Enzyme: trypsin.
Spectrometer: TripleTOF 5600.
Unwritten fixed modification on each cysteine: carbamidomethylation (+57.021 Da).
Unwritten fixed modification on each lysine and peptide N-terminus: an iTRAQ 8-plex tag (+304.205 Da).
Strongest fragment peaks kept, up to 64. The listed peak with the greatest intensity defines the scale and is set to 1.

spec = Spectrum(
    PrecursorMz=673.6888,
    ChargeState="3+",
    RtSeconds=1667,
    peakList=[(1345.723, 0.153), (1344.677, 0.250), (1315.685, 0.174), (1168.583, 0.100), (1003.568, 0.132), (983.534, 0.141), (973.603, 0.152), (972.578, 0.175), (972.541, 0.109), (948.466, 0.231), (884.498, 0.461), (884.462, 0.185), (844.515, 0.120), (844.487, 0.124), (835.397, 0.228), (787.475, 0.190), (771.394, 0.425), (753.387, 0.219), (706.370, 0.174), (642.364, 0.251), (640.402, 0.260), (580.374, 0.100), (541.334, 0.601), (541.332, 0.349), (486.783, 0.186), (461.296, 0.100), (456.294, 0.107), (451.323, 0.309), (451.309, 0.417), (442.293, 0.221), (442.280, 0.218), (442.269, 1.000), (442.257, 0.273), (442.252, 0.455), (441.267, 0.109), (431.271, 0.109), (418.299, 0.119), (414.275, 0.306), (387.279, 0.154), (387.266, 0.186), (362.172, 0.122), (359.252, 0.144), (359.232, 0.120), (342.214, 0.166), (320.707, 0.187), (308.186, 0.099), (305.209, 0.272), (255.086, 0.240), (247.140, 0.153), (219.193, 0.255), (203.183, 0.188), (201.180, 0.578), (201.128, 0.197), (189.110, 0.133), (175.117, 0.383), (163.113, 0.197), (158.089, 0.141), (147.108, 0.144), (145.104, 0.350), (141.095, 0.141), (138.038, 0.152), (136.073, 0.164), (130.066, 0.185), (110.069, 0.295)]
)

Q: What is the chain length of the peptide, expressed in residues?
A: 15 residues in total.

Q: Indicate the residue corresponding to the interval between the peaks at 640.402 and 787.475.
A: The step is 147.073; phenylalanine (F) has residue mass 147.068 and matches it.

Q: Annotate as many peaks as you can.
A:
- y_1 +R, 175.12
- y_3 +IV, 387.27
- y_7, 835.40
- y_8 +L, 948.47
- b_1 +H, 442.27
- b_2 +V, 541.33
- b_3 +V, 640.40
- b_3 2+, 320.71
- b_4 +F, 787.48
- b_5 +G, 844.49
- b_6 +Q, 972.54
- b_6 2+, 486.78
- y_1-NH3, 158.09
- y_7-CH4SO, 771.39
- y_12-CH4SO, 1315.69
- a_1, 414.28
- immonium H, 110.07
- whole tag, 305.21

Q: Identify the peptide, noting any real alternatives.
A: HVVFGQVLEGM(ox)DIVR
Estimated confidence: firm

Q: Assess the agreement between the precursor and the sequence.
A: The mass error is -23.8 ppm, as the calculated m/z is 673.7048.

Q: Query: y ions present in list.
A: y1, y3, y7 and y8.

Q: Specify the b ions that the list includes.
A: b1, b2, b3, b4, b5 and b6.

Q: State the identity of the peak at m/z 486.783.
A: m/z 486.783 is assigned as b_6 2+, that is, the first 6 residues (HVVFGQ), charge 2+.